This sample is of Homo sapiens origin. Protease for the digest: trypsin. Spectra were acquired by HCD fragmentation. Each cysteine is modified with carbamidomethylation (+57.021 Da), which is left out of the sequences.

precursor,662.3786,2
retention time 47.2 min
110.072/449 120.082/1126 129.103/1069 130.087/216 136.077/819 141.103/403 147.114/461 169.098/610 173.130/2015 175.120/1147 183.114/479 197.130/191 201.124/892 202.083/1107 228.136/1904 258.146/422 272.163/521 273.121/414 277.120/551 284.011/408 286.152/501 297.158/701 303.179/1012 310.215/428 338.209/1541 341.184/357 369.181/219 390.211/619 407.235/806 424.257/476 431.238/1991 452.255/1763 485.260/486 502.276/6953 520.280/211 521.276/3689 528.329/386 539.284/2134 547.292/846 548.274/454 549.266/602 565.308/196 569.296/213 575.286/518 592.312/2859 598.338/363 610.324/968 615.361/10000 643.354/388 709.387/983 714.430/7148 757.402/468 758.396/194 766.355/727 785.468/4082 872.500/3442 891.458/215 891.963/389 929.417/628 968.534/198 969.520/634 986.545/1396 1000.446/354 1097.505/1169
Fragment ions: 175.120 (y1 +R); 303.179 (y2 +Q); 431.238 (y3 +Q); 502.276 (y4 +A); 615.361 (y5 +I); 714.430 (y6 +V); 785.468 (y7 +A); 872.500 (y8 +S); 986.545 (y9 +N); 338.209 (b3 +(pyro)-QLL); 452.255 (b4 +N); 539.284 (b5 +S); 610.324 (b6 +A); 709.387 (b7 +V); 286.152 (y2-NH3); 598.338 (y5-NH3); 968.534 (y9-H2O); 969.520 (y9-NH3); 485.260 (y9-NH3 2+); 521.276 (b5-H2O); 592.312 (b6-H2O); 197.130 (a2); 310.215 (a3); 424.257 (a4); 202.083 (internal NS); 228.136 (internal LN); 258.146 (internal SAV); 273.121 (internal NSA)
Match: (pyro)-QLLNSAVIAQQR
Est. probability: 99%
Chemical formula: C57H98N18O18; Intensity explained: 74%; Backbone bonds with an ion: 9 of 11; Protein: Rho GTPase-activating protein 7 (DLC1, Q96QB1); Protein positions: 224-235; Neutral mass: 1322.743 Da; Order not fixed by the main ion series: Q1-L3